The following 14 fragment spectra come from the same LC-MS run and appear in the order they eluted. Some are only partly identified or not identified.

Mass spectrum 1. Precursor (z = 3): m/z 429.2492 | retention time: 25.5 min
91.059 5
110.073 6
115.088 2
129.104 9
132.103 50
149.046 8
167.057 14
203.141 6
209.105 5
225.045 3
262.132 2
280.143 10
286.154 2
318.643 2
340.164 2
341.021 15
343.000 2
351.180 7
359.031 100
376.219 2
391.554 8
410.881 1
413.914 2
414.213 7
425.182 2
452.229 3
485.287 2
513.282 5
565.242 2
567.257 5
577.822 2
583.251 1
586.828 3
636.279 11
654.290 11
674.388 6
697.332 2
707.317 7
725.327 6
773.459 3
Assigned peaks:
ion	m/z
y1	132.103
b2	286.154
b3	414.213
a4	485.287
b4	513.282
b9²⁺	577.822
y5	674.388
y6	773.459
Hits:
  REQVVKREEL: high, 99%
Chemical formula: C54H96N18O18; Theoretical neutral mass: 1284.7150 Da; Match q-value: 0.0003; Taxon: Homo sapiens; Neutral mass: 1284.726 Da; Order not shown by the fragments: R1-E2, K6-E9

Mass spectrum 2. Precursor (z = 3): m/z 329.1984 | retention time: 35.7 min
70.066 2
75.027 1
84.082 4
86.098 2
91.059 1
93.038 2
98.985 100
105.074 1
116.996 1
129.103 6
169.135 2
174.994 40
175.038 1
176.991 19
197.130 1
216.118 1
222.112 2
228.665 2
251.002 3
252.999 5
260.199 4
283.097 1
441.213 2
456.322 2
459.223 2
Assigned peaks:
ion	m/z
imm. P	70.066
imm. K-NH3	84.082
imm. L/I	86.098
y4²⁺	228.665
y2	260.199
b4-H2O	441.213
y4	456.322
b4	459.223
Hits:
  KENSAPVKL: fairly high, 90%
Chemical formula: C43H76N12O14; Theoretical neutral mass: 984.5604 Da; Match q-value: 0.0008; Taxon: Homo sapiens; Neutral mass: 984.573 Da; Order not shown by the fragments: K1-S4, P6-V7, K8-L9

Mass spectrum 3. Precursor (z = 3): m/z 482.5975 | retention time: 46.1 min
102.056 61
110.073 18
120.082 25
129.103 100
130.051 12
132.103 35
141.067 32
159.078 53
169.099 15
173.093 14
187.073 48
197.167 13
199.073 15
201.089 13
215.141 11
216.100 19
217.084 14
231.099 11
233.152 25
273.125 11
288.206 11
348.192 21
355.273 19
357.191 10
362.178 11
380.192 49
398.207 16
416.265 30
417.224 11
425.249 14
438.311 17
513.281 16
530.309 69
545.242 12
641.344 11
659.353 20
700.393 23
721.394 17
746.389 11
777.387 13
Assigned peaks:
ion	m/z
imm. E	102.056
y1	132.103
y2	288.206
b3	355.273
y3	416.265
b4-H2O	438.311
y4-NH3	513.281
y4	530.309
y5-H2O	641.344
y5	659.353
b6	700.393
y6	746.389
Hits:
  KLLTEDSENQRL: high, 99%
Chemical formula: C60H104N18O23; Theoretical neutral mass: 1444.7522 Da; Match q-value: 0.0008; Taxon: Homo sapiens; Neutral mass: 1444.771 Da; Order not shown by the fragments: K1-L3, T4-D6

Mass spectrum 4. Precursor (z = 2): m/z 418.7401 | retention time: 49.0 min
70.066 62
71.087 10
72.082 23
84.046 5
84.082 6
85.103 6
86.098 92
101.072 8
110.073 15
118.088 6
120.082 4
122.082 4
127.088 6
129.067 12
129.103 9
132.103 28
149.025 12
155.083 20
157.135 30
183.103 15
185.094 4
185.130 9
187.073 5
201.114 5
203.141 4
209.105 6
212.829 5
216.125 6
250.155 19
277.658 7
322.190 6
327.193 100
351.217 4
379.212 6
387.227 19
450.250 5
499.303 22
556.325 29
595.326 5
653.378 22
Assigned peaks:
ion	m/z
imm. P	70.066
imm. L/I	86.098
a2	101.072
imm. H	110.073
b2	129.067
y1	132.103
y2-H2O	185.130
y2	203.141
internal IAH	322.190
internal GIAH	379.212
y4	387.227
b5	450.250
y6	595.326
Hits:
  AGIAHPSAL: fairly high, 95%
Chemical formula: C37H61N11O11; Theoretical neutral mass: 835.4552 Da; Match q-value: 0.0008; Taxon: Homo sapiens; Neutral mass: 835.466 Da; Order not shown by the fragments: A1-G2, A4-H5, P6-S7

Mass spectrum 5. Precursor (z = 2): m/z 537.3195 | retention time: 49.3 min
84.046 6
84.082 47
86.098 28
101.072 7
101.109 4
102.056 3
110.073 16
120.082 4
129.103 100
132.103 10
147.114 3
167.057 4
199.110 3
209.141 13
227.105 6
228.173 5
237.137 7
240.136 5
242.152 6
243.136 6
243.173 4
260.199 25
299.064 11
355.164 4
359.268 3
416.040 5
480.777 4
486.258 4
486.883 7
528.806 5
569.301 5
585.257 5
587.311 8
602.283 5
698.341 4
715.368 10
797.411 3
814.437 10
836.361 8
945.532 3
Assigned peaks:
ion	m/z
imm. E-H2O	84.046
imm. K-NH3	84.082
imm. L/I	86.098
a1	101.109
imm. E	102.056
y1	132.103
b2-H2O	240.136
y2-NH3	243.173
y2	260.199
y3	359.268
p-NH3²⁺	528.806
b5-NH3	585.257
b5	602.283
b6-NH3	698.341
b6	715.368
b7-NH3	797.411
b7	814.437
y8	945.532
Hits:
  KEETNIVKL: high, 99%
Chemical formula: C47H84N12O16; Theoretical neutral mass: 1072.6128 Da; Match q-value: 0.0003; Taxon: Homo sapiens; Neutral mass: 1072.624 Da; Order not shown by the fragments: E2-N5

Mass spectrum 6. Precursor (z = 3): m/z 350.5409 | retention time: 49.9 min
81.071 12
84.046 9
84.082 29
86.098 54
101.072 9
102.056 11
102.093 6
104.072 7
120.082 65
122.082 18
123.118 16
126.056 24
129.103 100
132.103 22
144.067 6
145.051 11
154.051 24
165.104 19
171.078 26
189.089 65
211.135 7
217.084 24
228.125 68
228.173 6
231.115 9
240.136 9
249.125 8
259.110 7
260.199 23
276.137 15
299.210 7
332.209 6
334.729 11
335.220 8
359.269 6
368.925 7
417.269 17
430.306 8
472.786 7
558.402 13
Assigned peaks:
ion	m/z
imm. E-H2O	84.046
imm. K-NH3	84.082
imm. L/I	86.098
imm. Q	101.072
imm. E	102.056
imm. F	120.082
y1	132.103
a2	189.089
b2	217.084
y2	260.199
internal KAV	299.210
y6-NH3²⁺	335.220
y3	359.269
y7²⁺	417.269
y4	430.306
y8-H2O²⁺	472.786
y5	558.402
Hits:
  SEFQKAVKL: high, 99%
Chemical formula: C48H80N12O14; Theoretical neutral mass: 1048.5917 Da; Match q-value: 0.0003; Taxon: Homo sapiens; Neutral mass: 1048.601 Da; Order not shown by the fragments: S1-E2, F3-Q4

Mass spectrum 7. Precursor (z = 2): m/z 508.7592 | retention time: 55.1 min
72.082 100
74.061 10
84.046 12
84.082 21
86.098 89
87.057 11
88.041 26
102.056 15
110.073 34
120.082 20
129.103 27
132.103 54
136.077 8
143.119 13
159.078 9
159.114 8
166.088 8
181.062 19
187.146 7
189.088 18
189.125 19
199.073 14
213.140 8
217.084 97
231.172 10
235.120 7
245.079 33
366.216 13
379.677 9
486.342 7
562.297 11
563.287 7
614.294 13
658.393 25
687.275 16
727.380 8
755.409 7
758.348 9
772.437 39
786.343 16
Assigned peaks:
ion	m/z
imm. V	72.082
imm. E-H2O	84.046
imm. L/I	86.098
imm. N	87.057
a1	88.041
imm. E	102.056
y1	132.103
a2	217.084
y2	231.172
b2	245.079
y4	486.342
y6	658.393
b6	687.275
y7-NH3	755.409
a7	758.348
y7	772.437
b7	786.343
Hits:
  DENGDRVVL: high, 99%
Chemical formula: C41H69N13O17; Theoretical neutral mass: 1015.4934 Da; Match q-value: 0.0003; Taxon: Homo sapiens; Neutral mass: 1015.504 Da; Order not shown by the fragments: D1-E2, G4-D5

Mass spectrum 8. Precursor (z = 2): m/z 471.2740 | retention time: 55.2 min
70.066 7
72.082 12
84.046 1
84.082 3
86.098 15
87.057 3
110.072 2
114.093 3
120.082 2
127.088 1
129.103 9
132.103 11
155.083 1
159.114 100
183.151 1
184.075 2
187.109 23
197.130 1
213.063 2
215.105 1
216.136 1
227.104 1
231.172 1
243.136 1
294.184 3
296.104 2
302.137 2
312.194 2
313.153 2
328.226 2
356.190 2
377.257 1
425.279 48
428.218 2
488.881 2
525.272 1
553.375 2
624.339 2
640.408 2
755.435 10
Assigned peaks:
ion	m/z
imm. P	70.066
imm. V	72.082
imm. K-NH3	84.082
imm. L/I	86.098
y1-H2O	114.093
y1	132.103
a2	159.114
b2	187.109
internal PV	197.130
internal VD	215.105
internal SK	216.136
y2	231.172
internal PPV	294.184
b3	302.137
y6-NH3²⁺	312.194
y3	328.226
b7²⁺	356.190
y4	425.279
internal DSKP	428.218
y5	553.375
y6	640.408
y7	755.435
Hits:
  SVDSKPPVI: high, 99%
Chemical formula: C42H72N10O14; Theoretical neutral mass: 940.5229 Da; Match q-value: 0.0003; Taxon: Homo sapiens; Neutral mass: 940.533 Da; Order not shown by the fragments: S1-V2

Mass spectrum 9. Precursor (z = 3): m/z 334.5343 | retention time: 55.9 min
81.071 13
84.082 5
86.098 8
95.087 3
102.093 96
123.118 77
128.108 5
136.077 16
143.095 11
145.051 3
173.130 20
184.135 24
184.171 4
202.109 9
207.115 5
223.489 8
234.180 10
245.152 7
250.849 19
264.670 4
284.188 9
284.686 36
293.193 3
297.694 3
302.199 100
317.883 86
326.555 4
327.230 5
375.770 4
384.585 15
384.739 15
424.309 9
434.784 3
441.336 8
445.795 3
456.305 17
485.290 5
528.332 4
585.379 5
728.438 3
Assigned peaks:
ion	m/z
imm. K-NH3	84.082
imm. L/I	86.098
imm. Y	136.077
a2	173.130
y5²⁺	284.188
Hits:
  SLYALHVKA: low, 60%
  QLRSVALASG: very low, 10%
More than one sequence is compatible with the scan.
Neutral mass: 1000.581 Da

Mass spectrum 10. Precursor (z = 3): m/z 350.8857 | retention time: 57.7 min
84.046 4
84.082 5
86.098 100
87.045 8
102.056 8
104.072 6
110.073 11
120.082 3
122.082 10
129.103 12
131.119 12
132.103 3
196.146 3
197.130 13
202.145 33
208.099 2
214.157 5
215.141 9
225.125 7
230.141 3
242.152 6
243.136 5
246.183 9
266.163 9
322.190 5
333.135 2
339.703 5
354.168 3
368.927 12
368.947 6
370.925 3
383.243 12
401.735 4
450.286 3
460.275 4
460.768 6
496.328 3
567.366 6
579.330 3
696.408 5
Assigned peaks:
ion	m/z
imm. E-H2O	84.046
imm. K-NH3	84.082
imm. L/I	86.098
imm. E	102.056
imm. H	110.073
a2	214.157
internal LE-CO	215.141
b2-NH3	225.125
b2	242.152
internal LE	243.136
y2	246.183
internal HK	266.163
internal AIH	322.190
y6-H2O²⁺	339.703
y3	383.243
internal AIHK	450.286
y8-H2O²⁺	460.275
y8-NH3²⁺	460.768
y4	496.328
y5	567.366
y6	696.408
Hits:
  LQLEAIHKV: high, 99%
Chemical formula: C48H83N13O13; Theoretical neutral mass: 1049.6233 Da; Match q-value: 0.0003; Taxon: Homo sapiens; Neutral mass: 1049.635 Da; Order not shown by the fragments: L1-Q2, K8-V9

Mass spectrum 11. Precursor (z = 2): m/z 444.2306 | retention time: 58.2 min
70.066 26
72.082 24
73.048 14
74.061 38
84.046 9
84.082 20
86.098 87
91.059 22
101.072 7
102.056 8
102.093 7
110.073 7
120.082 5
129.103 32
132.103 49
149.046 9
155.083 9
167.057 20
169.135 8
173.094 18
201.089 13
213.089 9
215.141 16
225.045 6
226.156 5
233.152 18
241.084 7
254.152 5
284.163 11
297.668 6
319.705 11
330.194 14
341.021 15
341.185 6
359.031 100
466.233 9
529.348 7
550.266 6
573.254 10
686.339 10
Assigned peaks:
ion	m/z
imm. P	70.066
imm. V	72.082
imm. T	74.061
imm. E-H2O	84.046
imm. L/I	86.098
a1	101.072
imm. E	102.056
y1	132.103
y2-H2O	215.141
y2	233.152
b2-NH3	241.084
internal GPV	254.152
internal PVGS	341.185
b6-H2O	550.266
Hits:
  QEGPVGSTL: fairly high, 85%
Chemical formula: C37H62N10O15; Theoretical neutral mass: 886.4396 Da; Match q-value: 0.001; Taxon: Homo sapiens; Neutral mass: 886.447 Da; Order not shown by the fragments: Q1-S7

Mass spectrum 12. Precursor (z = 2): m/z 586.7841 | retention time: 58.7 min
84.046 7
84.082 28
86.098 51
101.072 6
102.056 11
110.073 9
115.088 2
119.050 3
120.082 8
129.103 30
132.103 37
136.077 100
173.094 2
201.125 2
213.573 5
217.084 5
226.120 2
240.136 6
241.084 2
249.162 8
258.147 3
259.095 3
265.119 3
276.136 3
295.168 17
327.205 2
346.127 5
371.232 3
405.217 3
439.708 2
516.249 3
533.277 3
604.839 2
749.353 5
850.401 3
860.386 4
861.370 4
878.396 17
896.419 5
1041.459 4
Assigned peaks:
ion	m/z
imm. E-H2O	84.046
imm. K-NH3	84.082
imm. L/I	86.098
imm. Q	101.072
imm. E	102.056
imm. F	120.082
y1	132.103
imm. Y	136.077
internal SE	217.084
b2-H2O	240.136
internal EE-H2O	241.084
b2	258.147
internal EE	259.095
internal FQ	276.136
y2	295.168
internal SEE	346.127
b3	405.217
b4-NH3	516.249
b4	533.277
b6	749.353
a7	850.401
b7-H2O	860.386
b7-NH3	861.370
b7	878.396
b8	1041.459
Hits:
  KEFQSEEYL: high, 99%
Chemical formula: C53H77N11O19; Theoretical neutral mass: 1171.5397 Da; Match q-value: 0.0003; Taxon: Homo sapiens; Neutral mass: 1171.554 Da; Order not shown by the fragments: K1-E2, S5-E6

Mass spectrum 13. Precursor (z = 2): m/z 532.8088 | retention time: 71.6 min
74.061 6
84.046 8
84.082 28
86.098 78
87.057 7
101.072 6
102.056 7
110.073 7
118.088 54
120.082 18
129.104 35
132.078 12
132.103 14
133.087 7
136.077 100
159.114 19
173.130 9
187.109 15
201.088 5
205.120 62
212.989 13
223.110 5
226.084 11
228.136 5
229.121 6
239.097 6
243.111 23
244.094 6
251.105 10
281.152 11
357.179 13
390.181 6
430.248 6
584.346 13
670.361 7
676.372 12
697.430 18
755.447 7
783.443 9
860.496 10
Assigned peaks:
ion	m/z
imm. E-H2O	84.046
imm. K-NH3	84.082
imm. L/I	86.098
imm. N	87.057
imm. E	102.056
y1	118.088
imm. Y	136.077
y2-H2O	187.109
y2	205.120
internal YS-CO	223.110
internal NE-H2O	226.084
internal LN	228.136
internal NE	244.094
internal YS	251.105
internal LNE	357.179
b5	584.346
b6	697.430
b7	860.496
Hits:
  KVLNELYSV: high, 99%
Chemical formula: C49H81N11O15; Theoretical neutral mass: 1063.5914 Da; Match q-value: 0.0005; Neutral mass: 1063.603 Da; Order not shown by the fragments: K1-E5

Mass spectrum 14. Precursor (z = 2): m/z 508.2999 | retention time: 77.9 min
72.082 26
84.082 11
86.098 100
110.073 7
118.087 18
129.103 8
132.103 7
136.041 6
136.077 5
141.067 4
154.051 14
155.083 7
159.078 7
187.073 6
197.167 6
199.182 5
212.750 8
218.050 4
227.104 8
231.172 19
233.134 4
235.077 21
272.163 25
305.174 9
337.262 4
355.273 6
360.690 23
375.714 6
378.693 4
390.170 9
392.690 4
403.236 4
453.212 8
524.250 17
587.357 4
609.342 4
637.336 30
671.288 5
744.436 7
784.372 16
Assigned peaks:
ion	m/z
imm. V	72.082
imm. K-NH3	84.082
imm. L/I	86.098
y1	118.087
imm. Y	136.077
y3	272.163
b3-H2O	337.262
b3	355.273
internal PEY	390.170
b6	744.436
Hits:
  KLLPEYPGV: fairly high, 90%
Chemical formula: C49H78N10O13; Theoretical neutral mass: 1014.5750 Da; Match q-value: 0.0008; Neutral mass: 1014.585 Da; Order not shown by the fragments: K1-L3, P4-Y6, P7-G8

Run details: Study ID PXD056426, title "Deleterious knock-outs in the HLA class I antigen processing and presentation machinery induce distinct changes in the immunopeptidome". The sample material stems from Homo sapiens. HLA-I complexes immunoprecipitated with cross-linked W6/32 antibody from 10^8 cells, C18 desalting, iRT spike-in; Easy-nLC 1200 with 450 mm C18 column, 120 min gradient, Q Exactive HF-X, DDA Top20 and DIA. Sample conditions: strain: HAP1; material: cultured cells; extract: HLA class I immunopeptides (W6/32 immunoprecipitation). The samples were not digested with a protease. MS2 fragmentation method: HCD.